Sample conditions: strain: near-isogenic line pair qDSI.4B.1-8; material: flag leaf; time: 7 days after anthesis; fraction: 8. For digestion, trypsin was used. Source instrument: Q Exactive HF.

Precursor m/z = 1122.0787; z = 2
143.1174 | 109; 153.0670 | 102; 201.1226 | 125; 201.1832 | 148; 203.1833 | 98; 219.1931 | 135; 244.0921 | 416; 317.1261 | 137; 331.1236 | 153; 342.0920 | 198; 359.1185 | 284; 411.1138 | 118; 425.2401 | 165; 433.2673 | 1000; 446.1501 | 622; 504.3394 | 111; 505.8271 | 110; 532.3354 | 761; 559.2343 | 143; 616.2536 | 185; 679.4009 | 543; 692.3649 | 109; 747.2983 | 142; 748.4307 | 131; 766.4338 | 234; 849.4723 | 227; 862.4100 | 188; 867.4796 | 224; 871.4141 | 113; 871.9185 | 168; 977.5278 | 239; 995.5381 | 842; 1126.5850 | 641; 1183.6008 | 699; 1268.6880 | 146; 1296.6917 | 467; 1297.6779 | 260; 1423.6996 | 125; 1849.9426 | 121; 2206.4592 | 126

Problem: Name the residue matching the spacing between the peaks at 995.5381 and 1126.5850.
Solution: Subtraction gives 131.0469, which matches the residue mass of methionine (M) (131.0405).

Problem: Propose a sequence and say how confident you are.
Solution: {"(+304.21)-QVFSTQMGLSDQDIVALS": "99%"}

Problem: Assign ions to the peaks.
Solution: y2-18 = 201.1226; DQ internal = 244.0921; QMG internal = 317.1261; SDQ internal = 331.1236; DQD internal = 359.1185; b1 = 433.2673; SDQD internal = 446.1501; a2 = 504.3394; b2 = 532.3354; b3 = 679.4009; b4-18 = 748.4307; b4 = 766.4338; b5-18 = 849.4723; b5 = 867.4796; b6-18 = 977.5278; b6 = 995.5381; b7 = 1126.5850; b8 = 1183.6008; a9 = 1268.6880; b9 = 1296.6917